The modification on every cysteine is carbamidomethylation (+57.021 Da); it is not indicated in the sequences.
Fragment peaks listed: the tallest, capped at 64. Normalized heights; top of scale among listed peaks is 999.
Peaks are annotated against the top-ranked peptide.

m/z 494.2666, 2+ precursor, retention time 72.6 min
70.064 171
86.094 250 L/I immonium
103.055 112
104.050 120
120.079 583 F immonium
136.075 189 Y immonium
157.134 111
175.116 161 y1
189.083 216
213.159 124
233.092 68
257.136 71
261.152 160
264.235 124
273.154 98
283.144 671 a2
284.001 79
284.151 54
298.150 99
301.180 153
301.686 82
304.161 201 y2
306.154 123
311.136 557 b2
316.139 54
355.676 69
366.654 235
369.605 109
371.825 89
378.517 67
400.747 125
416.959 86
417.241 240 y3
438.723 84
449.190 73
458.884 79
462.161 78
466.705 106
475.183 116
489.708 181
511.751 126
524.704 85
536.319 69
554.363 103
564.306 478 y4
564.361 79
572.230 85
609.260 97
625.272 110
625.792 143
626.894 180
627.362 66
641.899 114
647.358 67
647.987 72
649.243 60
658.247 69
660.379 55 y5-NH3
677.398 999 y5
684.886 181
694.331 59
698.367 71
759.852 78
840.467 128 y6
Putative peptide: FYLFLER
Est. probability: 0.99
Other contenders: none close
Mods: none; Bonds covered: 6 of 6; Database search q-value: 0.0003; Protein: sucrose-phosphate phosphatase (L484_006443, W9SD97); Position in protein: 405-411

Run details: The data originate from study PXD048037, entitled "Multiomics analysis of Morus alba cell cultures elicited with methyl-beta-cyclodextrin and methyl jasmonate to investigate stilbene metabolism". The sample is from Morus alba. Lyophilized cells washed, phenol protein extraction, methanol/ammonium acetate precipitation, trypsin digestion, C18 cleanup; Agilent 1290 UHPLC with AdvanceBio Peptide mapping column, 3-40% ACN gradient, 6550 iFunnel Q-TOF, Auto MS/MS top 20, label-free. Experimental condition: material: suspension culture cells; extract: total protein, phenol extraction, tryptic digest; treatment: control (unelicited); time: 72 h. The proteins had been digested by trypsin. Mass spectrometer 6550 iFunnel Q-TOF LC/MS, fragmentation CID.